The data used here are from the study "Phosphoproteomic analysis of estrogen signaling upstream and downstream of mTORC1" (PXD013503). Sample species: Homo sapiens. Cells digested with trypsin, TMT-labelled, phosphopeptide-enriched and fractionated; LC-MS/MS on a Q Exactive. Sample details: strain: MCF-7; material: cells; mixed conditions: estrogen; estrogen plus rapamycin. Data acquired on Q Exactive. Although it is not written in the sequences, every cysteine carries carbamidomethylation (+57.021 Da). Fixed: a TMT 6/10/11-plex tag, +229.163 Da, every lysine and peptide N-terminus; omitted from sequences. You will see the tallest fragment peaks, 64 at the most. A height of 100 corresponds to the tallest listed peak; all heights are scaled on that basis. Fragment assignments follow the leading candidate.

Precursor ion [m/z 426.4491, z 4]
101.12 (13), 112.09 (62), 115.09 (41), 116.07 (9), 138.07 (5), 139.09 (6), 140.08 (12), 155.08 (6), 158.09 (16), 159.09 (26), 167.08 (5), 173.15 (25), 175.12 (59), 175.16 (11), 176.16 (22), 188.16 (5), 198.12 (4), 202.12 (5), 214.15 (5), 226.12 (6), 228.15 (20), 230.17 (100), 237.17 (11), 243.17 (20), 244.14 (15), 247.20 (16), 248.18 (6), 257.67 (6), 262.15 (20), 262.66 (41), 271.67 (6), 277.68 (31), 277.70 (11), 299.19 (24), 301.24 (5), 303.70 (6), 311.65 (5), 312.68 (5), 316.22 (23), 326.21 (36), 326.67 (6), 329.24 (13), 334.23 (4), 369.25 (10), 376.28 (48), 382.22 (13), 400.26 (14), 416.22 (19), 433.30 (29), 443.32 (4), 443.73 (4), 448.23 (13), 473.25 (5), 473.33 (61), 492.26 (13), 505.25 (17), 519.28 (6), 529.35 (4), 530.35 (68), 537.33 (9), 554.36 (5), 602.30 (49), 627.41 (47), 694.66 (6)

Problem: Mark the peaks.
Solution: 175.12 y1 +R | 262.15 y2 +S | 448.23 y3 +W | 505.25 y4 +G | 602.30 y5 +P | 443.73 y7(2+) +QR | 492.26 y8(2+) +P | 158.09 y1-17 | 244.14 y2-18 | 228.15 b2-98(2+) | 311.65 b3-98(2+) | 382.22 internal PQR | 112.09 imm R-17 | 159.09 imm W | 230.17 tag ion

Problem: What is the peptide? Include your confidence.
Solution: S(ph)RS(ph)PQRPGWSR
Posterior probability: 99%

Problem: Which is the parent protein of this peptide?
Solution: Serine/arginine repetitive matrix protein 2 (SRRM2, Q9UQ35), residues 534 to 544.

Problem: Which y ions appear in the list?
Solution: y1, y2, y3, y4, y5, y7 and y8.

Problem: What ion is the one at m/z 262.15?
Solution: m/z 262.15 represents y2, namely the last 2 residues (SR), charge 1+.